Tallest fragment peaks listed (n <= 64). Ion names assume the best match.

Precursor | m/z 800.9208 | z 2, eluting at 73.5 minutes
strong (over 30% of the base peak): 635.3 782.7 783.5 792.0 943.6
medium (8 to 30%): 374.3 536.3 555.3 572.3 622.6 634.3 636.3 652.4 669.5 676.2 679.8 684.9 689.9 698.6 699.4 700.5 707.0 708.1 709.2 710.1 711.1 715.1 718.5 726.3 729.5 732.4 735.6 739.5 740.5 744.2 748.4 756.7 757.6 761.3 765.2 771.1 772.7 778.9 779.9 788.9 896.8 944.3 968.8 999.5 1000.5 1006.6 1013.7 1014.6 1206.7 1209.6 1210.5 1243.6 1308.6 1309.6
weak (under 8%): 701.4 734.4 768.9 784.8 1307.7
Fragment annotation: {"b6": 698.6, "b6 13C": 699.4, "y6": 732.4, "precursor-H2O²⁺": 792.0, "b9": 1006.6, "b11": 1206.7, "b12": 1307.7}
Sequence: LLN[+0.9840]LDKGNHSITQF (tentative, 40%) or LLNLDKGN[+0.9840]HSITQF (doubtful, 10%)
Precursor neutral mass: 1599.827 Da

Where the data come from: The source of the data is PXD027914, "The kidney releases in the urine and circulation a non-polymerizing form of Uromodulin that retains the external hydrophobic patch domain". The sample originates from Homo sapiens. The sample: method: Orbitrap Fusion Lumos, chymotrypsin digest, CID. Digestion: chymotrypsin. Fragmentation was carried out by CID. Fragment m/z values are accurate only to about 0.5.